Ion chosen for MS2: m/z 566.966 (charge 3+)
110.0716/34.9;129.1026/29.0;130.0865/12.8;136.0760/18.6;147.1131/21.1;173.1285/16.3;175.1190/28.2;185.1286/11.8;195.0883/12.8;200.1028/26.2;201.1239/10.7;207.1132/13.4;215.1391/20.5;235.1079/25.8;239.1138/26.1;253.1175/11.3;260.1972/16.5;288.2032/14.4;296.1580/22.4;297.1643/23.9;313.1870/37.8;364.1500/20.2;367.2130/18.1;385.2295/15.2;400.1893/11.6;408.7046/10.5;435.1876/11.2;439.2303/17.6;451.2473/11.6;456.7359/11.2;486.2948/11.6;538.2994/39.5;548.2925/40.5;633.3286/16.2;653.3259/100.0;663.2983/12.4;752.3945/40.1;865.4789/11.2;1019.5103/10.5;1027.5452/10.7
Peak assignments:
175.1190: y1 +R
439.2303: y3 +YT
538.2994: y4 +V
653.3259: y5 +D
752.3945: y6 +V
865.4789: y7 +L
408.7046: b7-H2O++
215.1391: a2
110.0716: immonium H
136.0760: immonium Y
Best hit: EIHKDPNLVDVYTR, probability 90%
Formula: C75H119N21O24
Monoisotopic mass: 1697.8737 Da
Intensity explained: 38%
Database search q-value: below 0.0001
Neutral mass: 1697.876 Da
Residues whose order the peaks leave open: E1-N7, Y12-T13

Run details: Sample from Moorella thermoacetica ATCC 39073. Conditions of this sample: strain: ATCC 39073. Enzyme used for proteolysis: trypsin. Fragment spectra were generated by HCD and measured on Orbitrap Fusion Lumos.